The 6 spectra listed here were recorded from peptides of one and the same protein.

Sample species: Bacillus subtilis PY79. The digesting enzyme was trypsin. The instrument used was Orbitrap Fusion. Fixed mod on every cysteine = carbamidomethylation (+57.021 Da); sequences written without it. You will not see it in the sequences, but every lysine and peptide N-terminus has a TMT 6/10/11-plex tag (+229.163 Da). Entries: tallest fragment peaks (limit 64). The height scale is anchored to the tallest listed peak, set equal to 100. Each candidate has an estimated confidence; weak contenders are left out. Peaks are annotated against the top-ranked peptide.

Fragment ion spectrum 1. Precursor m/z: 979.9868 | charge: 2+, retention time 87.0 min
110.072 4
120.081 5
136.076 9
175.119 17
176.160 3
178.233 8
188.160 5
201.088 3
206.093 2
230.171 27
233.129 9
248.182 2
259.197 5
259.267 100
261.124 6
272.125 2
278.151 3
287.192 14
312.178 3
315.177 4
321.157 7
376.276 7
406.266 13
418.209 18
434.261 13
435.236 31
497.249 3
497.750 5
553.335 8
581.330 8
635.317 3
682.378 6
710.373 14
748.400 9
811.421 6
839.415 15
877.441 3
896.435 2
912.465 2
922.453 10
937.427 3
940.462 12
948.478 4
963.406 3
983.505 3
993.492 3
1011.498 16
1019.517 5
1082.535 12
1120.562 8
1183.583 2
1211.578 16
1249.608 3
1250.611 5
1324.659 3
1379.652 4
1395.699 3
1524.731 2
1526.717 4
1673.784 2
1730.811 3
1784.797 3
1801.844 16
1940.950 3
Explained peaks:
  175.119 y1 +R
  435.236 y3 +PY
  635.317 y5 +AE
  748.400 y6 +I
  877.441 y7 +E
  948.478 y8 +A
  1019.517 y9 +A
  1120.562 y10 +T
  1249.608 y11 +E
  287.192 b1 +G
  434.261 b2 +F
  581.330 b3 +F
  710.373 b4 +E
  839.415 b5 +E
  940.462 b6 +T
  1011.498 b7 +A
  1082.535 b8 +A
  1211.578 b9 +E
  1324.659 b10 +I
  1395.699 b11 +A
  1524.731 b12 +E
  321.157 y2-NH3
  418.209 y3-NH3
  922.453 b6-H2O
  993.492 b7-H2O
  259.197 a1
  406.266 a2
  553.335 a3
  682.378 a4
  811.421 a5
  912.465 a6
  983.505 a7
  1183.583 a9
  201.088 int AE
  233.129 int PY-CO
  261.124 int PY
  272.125 int AAE
  120.081 imm(F)
  136.076 imm(Y)
  230.171 whole tag
  1250.611 y11 isotope
Best candidate: GFFEETAAEIAEPYR
Est. probability: 0.99
Other candidates: nothing close

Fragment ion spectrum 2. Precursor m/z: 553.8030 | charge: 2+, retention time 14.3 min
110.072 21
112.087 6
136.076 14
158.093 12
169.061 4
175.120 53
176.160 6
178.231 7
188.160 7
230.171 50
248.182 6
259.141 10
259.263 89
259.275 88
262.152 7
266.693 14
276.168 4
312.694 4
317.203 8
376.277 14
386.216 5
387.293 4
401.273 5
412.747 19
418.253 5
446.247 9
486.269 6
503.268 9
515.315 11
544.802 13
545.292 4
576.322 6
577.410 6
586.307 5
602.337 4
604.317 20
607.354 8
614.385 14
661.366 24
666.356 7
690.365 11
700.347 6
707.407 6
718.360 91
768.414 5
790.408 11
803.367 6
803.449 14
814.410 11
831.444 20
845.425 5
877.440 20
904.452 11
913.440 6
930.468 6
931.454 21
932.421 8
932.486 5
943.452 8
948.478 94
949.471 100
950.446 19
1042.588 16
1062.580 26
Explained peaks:
  175.120 y1 +R
  276.168 y2 +T
  661.366 y6
  790.408 y7 +E
  317.203 b1 +S
  446.247 b2 +E
  503.268 b3 +G
  604.317 b4 +T
  718.360 b5 +N
  831.444 b6 +I
  932.486 b7 +T
  158.093 y1-NH3
  259.141 y2-NH3
  486.269 y4-NH3
  586.307 b4-H2O
  700.347 b5-H2O
  814.410 b6-NH3
  418.253 a2
  576.322 a4
  690.365 a5
  803.449 a6
  544.802 p-H2O++
  545.292 p-NH3++
  112.087 imm(R-NH3)
  230.171 whole tag
Best candidate: SEGTNITR
Est. probability: 0.99
Other candidates: nothing close

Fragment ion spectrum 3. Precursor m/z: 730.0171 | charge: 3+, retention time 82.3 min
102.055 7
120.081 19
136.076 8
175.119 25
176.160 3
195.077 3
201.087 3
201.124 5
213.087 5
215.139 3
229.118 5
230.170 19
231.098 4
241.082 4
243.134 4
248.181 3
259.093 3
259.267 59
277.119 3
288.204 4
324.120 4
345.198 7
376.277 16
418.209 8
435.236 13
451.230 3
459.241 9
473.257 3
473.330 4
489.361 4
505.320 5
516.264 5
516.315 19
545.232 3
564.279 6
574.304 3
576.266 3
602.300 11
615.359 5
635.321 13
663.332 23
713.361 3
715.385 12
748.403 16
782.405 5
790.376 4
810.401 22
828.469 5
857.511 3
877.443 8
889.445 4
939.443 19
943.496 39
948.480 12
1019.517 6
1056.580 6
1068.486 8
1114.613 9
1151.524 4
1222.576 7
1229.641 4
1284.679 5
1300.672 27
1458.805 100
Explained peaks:
  175.119 y1 +R
  435.236 y3 +PY
  564.279 y4 +E
  635.321 y5 +A
  748.403 y6 +I
  877.443 y7 +E
  948.480 y8 +A
  1019.517 y9 +A
  459.241 b2 +ND
  516.264 b3 +G
  663.332 b4 +F
  810.401 b5 +F
  939.443 b6 +E
  1068.486 b7 +E
  418.209 y3-NH3
  1151.524 b8-H2O
  782.405 a5
  102.055 imm(E)
  120.081 imm(F)
  136.076 imm(Y)
  230.170 whole tag
Best candidate: NDGFFEETAAEIAEPYR
Est. probability: 0.98
Other candidates: nothing close

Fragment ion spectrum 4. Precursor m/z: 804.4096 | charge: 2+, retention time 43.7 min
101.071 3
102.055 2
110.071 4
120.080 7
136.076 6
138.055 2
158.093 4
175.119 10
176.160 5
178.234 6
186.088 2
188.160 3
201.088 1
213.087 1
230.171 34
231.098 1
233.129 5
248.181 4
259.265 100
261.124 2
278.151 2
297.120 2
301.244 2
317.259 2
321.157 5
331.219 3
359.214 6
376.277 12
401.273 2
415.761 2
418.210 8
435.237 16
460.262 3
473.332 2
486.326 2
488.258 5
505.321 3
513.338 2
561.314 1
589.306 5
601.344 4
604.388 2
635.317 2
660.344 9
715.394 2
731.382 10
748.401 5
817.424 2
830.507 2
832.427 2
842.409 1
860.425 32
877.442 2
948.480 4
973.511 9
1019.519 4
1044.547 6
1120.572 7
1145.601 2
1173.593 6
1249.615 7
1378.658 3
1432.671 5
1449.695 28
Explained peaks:
  175.119 y1 +R
  435.237 y3 +PY
  635.317 y5 +AE
  748.401 y6 +I
  877.442 y7 +E
  948.480 y8 +A
  1019.519 y9 +A
  1120.572 y10 +T
  1249.615 y11 +E
  359.214 b1 +E
  488.258 b2 +E
  589.306 b3 +T
  660.344 b4 +A
  731.382 b5 +A
  860.425 b6 +E
  973.511 b7 +I
  1044.547 b8 +A
  1173.593 b9 +E
  158.093 y1-NH3
  321.157 y2-NH3
  418.210 y3-NH3
  842.409 b6-H2O
  331.219 a1
  460.262 a2
  561.314 a3
  832.427 a6
  1145.601 a9
  102.055 imm(E)
  136.076 imm(Y)
  230.171 whole tag
Best candidate: EETAAEIAEPYR
Est. probability: 0.99
Other candidates: nothing close

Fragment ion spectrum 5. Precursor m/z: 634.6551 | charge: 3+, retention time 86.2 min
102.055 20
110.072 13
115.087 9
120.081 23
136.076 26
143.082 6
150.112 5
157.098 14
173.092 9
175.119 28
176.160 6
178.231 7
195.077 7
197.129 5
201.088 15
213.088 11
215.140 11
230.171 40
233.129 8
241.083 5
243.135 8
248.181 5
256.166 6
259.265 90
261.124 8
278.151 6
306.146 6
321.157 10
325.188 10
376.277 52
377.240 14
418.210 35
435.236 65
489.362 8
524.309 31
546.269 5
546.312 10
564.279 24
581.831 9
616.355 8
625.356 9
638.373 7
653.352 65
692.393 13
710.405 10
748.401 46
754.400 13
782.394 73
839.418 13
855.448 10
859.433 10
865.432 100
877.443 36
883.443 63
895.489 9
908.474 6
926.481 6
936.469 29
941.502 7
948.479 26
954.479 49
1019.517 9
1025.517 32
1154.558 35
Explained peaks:
  175.119 y1 +R
  435.236 y3 +PY
  564.279 y4 +E
  748.401 y6 +IA
  877.443 y7 +E
  948.479 y8 +A
  1019.517 y9 +A
  377.240 b1 +F
  524.309 b2 +F
  653.352 b3 +E
  782.394 b4 +E
  883.443 b5 +T
  954.479 b6 +A
  1025.517 b7 +A
  1154.558 b8 +E
  321.157 y2-NH3
  418.210 y3-NH3
  546.269 y4-H2O
  859.433 y7-H2O
  865.432 b5-H2O
  936.469 b6-H2O
  625.356 a3
  754.400 a4
  855.448 a5
  926.481 a6
  115.087 int AA-CO
  143.082 int AA
  173.092 int TA
  201.088 int AE
  215.140 int EI-CO
  233.129 int PY-CO
  243.135 int EI
  261.124 int PY
  102.055 imm(E)
  120.081 imm(F)
  136.076 imm(Y)
  230.171 whole tag
Best candidate: FFEETAAEIAEPYR
Est. probability: 0.99
Other candidates: nothing close

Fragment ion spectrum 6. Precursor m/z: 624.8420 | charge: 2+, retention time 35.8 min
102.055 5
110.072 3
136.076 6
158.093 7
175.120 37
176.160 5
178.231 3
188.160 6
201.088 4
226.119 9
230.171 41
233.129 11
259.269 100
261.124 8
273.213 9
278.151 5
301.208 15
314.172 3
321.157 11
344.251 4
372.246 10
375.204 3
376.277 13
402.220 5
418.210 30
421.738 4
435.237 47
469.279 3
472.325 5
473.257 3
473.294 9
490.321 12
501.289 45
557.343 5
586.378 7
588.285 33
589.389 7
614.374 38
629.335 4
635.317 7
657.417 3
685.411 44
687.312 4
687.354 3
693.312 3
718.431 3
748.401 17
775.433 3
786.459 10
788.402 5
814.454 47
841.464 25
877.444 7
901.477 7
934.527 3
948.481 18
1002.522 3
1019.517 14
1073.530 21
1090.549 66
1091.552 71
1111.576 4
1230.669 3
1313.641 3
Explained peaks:
  175.120 y1 +R
  435.237 y3 +PY
  635.317 y5 +AE
  748.401 y6 +I
  877.444 y7 +E
  948.481 y8 +A
  301.208 b1 +A
  372.246 b2 +A
  501.289 b3 +E
  614.374 b4 +I
  685.411 b5 +A
  814.454 b6 +E
  158.093 y1-NH3
  321.157 y2-NH3
  418.210 y3-NH3
  273.213 a1
  344.251 a2
  473.294 a3
  586.378 a4
  657.417 a5
  786.459 a6
  201.088 int AE
  233.129 int PY-CO
  261.124 int PY
  314.172 int AEI
  102.055 imm(E)
  136.076 imm(Y)
  230.171 whole tag
Best candidate: AAEIAEPYR
Est. probability: 0.99
Other candidates: nothing close

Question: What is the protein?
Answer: Uncharacterized protein YqfX (yqfX, P54481).

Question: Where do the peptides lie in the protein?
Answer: SEGTNITR (21-28), NDGFFEETAAEIAEPYR (30-46), GFFEETAAEIAEPYR (32-46), FFEETAAEIAEPYR (33-46), EETAAEIAEPYR (35-46), AAEIAEPYR (38-46).

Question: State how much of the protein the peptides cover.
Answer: Sequence coverage: 25/129 residues, 19%.